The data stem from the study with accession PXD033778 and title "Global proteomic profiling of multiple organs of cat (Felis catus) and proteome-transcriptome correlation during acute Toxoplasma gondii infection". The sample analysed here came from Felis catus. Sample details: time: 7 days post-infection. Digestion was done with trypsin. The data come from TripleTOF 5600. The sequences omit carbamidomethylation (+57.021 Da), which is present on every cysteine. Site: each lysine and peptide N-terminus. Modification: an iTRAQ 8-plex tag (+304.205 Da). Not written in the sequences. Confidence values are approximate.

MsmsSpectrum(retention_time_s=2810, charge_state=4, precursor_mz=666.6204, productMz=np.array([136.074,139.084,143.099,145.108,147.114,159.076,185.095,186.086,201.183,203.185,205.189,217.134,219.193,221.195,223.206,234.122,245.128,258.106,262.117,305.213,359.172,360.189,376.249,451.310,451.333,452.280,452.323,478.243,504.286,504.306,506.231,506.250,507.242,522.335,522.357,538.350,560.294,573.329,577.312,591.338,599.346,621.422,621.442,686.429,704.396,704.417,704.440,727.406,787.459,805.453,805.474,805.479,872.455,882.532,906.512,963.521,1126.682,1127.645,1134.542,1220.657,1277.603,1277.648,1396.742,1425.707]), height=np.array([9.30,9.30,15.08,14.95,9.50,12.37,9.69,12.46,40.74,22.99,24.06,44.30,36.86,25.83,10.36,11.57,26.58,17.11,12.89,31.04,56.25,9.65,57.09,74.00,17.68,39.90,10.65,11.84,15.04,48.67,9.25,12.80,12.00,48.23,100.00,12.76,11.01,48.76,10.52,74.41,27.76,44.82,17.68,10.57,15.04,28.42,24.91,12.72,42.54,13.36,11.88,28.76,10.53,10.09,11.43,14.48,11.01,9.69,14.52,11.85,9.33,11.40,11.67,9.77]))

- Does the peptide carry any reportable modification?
  Modifications to report: none.

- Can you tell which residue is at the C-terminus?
  Lysine, i.e. K.

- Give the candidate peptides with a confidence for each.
  AQSLTTGQEGFIPFNFVAK
Probability: 99%

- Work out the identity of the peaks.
  522.357 -> y2 | 591.338 -> b3 | 451.310 -> y1 | 376.249 -> b1 | 359.172 -> PFN internal | 573.329 -> b3-H2O | 504.306 -> b2 | 621.422 -> y3 | 787.459 -> b5-H2O | 305.213 -> intact tag | 704.417 -> b4 | 805.474 -> b5 | 1220.657 -> b9 | 906.512 -> b6 | 1277.648 -> b10 | 882.532 -> y5